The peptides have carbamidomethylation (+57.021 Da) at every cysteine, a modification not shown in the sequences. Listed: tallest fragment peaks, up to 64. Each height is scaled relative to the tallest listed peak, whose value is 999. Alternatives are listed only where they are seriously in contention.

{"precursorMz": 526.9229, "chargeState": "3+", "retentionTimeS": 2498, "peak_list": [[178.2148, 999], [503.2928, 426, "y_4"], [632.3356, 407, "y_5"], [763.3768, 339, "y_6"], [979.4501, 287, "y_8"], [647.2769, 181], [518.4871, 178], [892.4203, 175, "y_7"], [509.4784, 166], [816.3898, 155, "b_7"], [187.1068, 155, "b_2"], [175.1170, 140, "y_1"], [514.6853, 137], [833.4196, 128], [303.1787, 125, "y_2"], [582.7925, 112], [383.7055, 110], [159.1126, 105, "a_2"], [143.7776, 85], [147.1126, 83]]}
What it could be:
  VSGNK(gg)SEMESLQR: 99%
Monoisotopic mass: 1577.7468 Da; Intensity explained: 52%; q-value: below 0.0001; Protein match: Rho GTPase-activating protein 35 (ARHGAP35, Q9NRY4); Protein positions: 1285-1297; Protein's organism: Homo sapiens; Measured neutral mass: 1577.747 Da

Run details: The specimen is from Homo sapiens. Experimental condition: strain: HEK293T; material: cells; genotype: mysterin RING finger mutant (H4014N) overexpression; extract: K-ε-GG ubiquitin remnant peptide enrichment. Peptides were produced with trypsin as the protease. The fragmentation method was HCD, and the measurements were made on Orbitrap Fusion Lumos.